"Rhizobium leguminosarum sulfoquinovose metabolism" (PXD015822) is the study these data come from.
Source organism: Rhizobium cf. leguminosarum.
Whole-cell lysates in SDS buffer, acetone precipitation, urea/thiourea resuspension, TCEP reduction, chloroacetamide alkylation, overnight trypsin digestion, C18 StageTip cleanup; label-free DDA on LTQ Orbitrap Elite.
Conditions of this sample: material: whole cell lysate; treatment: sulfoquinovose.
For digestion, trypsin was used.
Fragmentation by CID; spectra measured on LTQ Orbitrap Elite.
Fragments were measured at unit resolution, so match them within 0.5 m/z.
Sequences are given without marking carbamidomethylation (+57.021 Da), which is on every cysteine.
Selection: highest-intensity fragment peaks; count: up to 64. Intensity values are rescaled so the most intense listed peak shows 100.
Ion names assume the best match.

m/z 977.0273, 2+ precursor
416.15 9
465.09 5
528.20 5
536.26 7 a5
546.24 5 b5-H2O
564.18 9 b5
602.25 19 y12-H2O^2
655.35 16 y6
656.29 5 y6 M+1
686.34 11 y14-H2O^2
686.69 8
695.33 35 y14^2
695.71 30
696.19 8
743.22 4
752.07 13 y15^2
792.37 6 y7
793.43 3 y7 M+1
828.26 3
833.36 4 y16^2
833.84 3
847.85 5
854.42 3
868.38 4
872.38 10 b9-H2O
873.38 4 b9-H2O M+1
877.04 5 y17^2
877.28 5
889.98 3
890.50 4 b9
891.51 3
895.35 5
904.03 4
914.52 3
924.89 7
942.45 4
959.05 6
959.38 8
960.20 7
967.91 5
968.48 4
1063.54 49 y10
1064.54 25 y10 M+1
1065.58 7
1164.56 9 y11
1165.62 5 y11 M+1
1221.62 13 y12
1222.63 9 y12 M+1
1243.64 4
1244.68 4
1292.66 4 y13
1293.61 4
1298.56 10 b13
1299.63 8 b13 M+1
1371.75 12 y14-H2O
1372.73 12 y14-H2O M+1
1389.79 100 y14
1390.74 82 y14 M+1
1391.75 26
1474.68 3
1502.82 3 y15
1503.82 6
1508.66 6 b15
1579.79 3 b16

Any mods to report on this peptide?
No, none to report.

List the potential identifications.
VTSYLPAGTPSSHPIAQVK (prob. 99%)

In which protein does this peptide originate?
Urease accessory protein UreE (ureE, Q8RPX9, Rhizobium leguminosarum), residues 4 to 22; the same sequence is also encoded elsewhere (other genes: 1).